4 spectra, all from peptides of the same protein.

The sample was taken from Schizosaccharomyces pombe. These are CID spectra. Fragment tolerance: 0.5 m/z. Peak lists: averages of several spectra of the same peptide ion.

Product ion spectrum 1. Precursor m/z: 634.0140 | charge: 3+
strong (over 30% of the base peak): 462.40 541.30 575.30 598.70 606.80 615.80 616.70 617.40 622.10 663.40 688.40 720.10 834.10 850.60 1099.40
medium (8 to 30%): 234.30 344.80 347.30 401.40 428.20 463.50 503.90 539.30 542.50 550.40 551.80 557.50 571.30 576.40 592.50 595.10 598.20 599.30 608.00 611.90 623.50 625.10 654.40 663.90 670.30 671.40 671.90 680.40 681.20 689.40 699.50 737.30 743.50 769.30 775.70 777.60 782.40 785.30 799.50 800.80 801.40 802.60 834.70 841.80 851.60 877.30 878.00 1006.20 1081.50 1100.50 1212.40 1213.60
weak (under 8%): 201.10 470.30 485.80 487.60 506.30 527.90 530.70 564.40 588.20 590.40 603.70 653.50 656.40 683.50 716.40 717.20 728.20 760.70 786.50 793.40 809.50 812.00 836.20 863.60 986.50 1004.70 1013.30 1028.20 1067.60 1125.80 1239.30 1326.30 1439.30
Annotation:
234.30 y2
347.30 y3
462.40 y4
575.30 y5
688.40 y6
344.80 y6(2+)
801.40 y7
401.40 y7(2+)
986.50 y10
551.80 y11(2+)
615.80 y12(2+)
680.40 y13(2+)
737.30 y14(2+)
793.40 y15(2+)
850.60 y16(2+)
201.10 b2
428.20 b4
541.30 b5
670.30 b6
799.50 b7
1099.40 b11
550.40 b11(2+)
1212.40 b12
606.80 b12(2+)
663.40 b13(2+)
720.10 b14(2+)
777.60 b15(2+)
834.10 b16(2+)
877.30 b17(2+)
782.40 b7-NH3
1081.50 b11-H2O
654.40 b13-H2O(2+)
463.50 y4 iso1
576.40 y5 iso1
689.40 y6 iso1
802.60 y7 iso1
1100.50 b11 iso1
1213.60 b12 iso1
Assignment: SLNLIEEDGGALLIDLSK
Estimated confidence: confident
Also possible: none found

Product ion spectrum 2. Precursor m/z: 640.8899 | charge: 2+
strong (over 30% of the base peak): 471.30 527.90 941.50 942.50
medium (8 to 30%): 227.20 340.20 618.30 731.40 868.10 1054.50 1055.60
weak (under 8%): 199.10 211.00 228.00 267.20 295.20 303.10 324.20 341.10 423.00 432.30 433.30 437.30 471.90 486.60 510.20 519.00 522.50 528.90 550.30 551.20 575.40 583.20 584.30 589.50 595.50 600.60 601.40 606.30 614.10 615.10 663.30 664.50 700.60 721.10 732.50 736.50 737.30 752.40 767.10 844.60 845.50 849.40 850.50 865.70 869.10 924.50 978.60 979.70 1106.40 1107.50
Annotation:
303.10 y2
432.30 y3
618.30 y4
731.40 y5
844.60 y6
941.50 y7
471.30 y7(2+)
1054.50 y8
527.90 y8(2+)
227.20 b2
340.20 b3
550.30 b5
663.30 b6
849.40 b7
978.60 b8
199.10 a2
433.30 y3 iso1
551.20 b5 iso1
732.50 y5 iso1
845.50 y6 iso1
850.50 b7 iso1
942.50 y7 iso1
979.70 b8 iso1
1055.60 y8 iso1
Assignment: LILPIIWEQR
Estimated confidence: confident
Also possible: none found

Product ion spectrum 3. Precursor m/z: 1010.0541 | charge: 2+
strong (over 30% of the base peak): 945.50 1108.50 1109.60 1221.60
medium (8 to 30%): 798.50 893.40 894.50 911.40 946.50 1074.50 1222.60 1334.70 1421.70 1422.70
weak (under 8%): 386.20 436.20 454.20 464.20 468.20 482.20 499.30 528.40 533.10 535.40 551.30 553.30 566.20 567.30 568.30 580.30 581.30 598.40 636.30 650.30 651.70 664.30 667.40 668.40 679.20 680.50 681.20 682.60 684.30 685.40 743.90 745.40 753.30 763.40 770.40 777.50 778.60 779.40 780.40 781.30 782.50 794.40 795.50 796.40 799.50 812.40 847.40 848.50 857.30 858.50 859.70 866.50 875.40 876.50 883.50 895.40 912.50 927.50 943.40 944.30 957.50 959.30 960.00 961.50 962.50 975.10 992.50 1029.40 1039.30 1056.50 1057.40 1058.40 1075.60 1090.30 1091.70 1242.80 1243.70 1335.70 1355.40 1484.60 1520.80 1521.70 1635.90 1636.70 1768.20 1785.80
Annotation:
535.40 y5
664.30 y6
777.50 y7
848.50 y8
945.50 y9
1108.50 y10
1221.60 y11
1334.70 y12
1421.70 y13
1520.80 y14
1635.90 y15
598.40 b6
685.40 b7
798.50 b8
911.40 b9
1074.50 b10
482.20 b5-NH3
581.30 b6-NH3
667.40 b7-H2O
780.40 b8-H2O
781.30 b8-NH3
893.40 b9-H2O
1056.50 b10-H2O
778.60 y7 iso1
799.50 b8 iso1
912.50 b9 iso1
946.50 y9 iso1
1075.60 b10 iso1
1109.60 y10 iso1
1222.60 y11 iso1
1335.70 y12 iso1
1422.70 y13 iso1
1521.70 y14 iso1
Assignment: INGVDVSLIYPALETSISK
Estimated confidence: confident
Also possible: none found

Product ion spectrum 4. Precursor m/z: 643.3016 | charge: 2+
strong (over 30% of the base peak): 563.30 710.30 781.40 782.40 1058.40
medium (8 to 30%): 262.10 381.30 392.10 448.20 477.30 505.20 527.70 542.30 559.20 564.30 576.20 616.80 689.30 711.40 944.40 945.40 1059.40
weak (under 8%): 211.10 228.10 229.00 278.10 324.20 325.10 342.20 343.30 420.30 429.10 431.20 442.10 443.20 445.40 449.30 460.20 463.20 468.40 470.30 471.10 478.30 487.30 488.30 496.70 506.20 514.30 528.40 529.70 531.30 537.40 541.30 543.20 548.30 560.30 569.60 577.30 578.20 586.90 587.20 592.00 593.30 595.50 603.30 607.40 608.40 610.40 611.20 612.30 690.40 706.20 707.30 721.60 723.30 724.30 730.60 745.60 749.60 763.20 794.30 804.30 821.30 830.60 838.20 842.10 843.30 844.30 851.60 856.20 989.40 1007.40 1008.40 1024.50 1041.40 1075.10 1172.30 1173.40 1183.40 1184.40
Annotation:
262.10 y2
448.20 y3
563.30 y4
710.30 y5
781.40 y6
944.40 y7
1058.40 y8
228.10 b2
342.20 b3
505.20 b4
576.20 b5
723.30 b6
1024.50 b8
431.20 y3-NH3
1041.40 y8-NH3
211.10 b2-NH3
324.20 b3-H2O
559.20 b5-NH3
821.30 b7-NH3
1007.40 b8-NH3
477.30 a4
548.30 a5
449.30 y3 iso1
506.20 b4 iso1
560.30 b5-NH3 iso1
564.30 y4 iso1
577.30 b5 iso1
711.40 y5 iso1
724.30 b6 iso1
782.40 y6 iso1
945.40 y7 iso1
1008.40 b8-NH3 iso1
1059.40 y8 iso1
Assignment: INNYAFDWSR
Estimated confidence: confident
Also possible: none found

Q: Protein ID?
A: Probable arginine--tRNA ligase, cytoplasmic (mrs1, O74781).

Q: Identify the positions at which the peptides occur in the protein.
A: INGVDVSLIYPALETSISK (47-65), LILPIIWEQR (120-129), SLNLIEEDGGALLIDLSK (323-340), INNYAFDWSR (480-489).

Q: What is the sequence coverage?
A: They cover 57 of 618 residues (9%).